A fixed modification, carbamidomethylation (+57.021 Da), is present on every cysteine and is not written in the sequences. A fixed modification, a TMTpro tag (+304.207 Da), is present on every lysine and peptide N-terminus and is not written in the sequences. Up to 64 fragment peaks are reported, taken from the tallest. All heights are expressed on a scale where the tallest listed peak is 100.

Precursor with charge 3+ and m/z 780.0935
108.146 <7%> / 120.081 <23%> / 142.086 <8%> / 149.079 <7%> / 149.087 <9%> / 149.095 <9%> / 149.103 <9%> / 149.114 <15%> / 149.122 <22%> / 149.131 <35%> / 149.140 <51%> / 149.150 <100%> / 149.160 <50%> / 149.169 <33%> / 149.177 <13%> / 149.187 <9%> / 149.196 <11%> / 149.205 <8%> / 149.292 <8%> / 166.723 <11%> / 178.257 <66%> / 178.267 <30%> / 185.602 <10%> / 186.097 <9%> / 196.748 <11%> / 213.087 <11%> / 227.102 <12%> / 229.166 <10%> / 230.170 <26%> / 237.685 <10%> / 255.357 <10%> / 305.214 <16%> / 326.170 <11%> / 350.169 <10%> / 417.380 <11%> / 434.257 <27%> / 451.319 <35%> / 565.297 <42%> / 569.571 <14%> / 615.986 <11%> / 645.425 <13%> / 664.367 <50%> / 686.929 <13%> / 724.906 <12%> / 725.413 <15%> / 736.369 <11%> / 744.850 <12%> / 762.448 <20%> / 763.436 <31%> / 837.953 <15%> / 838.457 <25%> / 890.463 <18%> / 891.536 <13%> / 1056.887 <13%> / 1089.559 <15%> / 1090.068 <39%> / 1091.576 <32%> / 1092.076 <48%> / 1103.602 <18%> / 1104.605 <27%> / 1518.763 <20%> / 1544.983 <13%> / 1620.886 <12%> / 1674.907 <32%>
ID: EMVPEFVVPDLTGFK and a sodium ion in place of a proton (+21.982 Da), position not fixed by the fragments
Confidence: low, 40%
Identified fragments:
120.081 immonium F
305.214 tag ion
326.170 int(VPE)
434.257 b1
451.319 y1
565.297 b2
664.367 b3
724.906 y10 2+
725.413 y10 2+ isotope
837.953 y12 2+
838.457 y12 2+ isotope
890.463 b5
1103.602 y7
1674.907 y12

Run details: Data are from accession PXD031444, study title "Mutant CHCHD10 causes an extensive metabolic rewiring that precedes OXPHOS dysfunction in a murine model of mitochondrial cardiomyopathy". Sample species: Mus musculus. Protease for the digest: trypsin. Fragmentation was carried out by HCD, with Orbitrap Fusion Lumos as the instrument.